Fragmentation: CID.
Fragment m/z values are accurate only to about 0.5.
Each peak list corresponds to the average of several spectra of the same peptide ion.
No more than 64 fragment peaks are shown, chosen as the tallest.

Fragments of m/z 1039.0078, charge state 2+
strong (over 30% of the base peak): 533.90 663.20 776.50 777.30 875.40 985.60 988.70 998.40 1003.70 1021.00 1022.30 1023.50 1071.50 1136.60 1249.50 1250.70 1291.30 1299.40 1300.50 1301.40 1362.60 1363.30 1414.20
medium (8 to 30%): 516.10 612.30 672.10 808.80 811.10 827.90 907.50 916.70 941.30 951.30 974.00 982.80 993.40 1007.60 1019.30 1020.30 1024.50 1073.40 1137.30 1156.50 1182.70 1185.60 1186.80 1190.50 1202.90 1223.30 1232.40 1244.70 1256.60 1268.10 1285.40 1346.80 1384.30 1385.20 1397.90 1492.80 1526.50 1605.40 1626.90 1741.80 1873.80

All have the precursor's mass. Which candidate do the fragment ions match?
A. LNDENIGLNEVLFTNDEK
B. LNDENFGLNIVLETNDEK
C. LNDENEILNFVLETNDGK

Answer: C

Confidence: 99%
Peak labels:
ion	m/z
y11	1249.50
y7	776.50
y9	1022.30
y10	1136.60
y8	875.40
y6	663.20
y12	1362.60
y11 13C	1250.70
y5	533.90
b16	1873.80
b13-NH3	1526.50
b15-NH3	1741.80
b8	941.30
b7-NH3	811.10
y5-H2O	516.10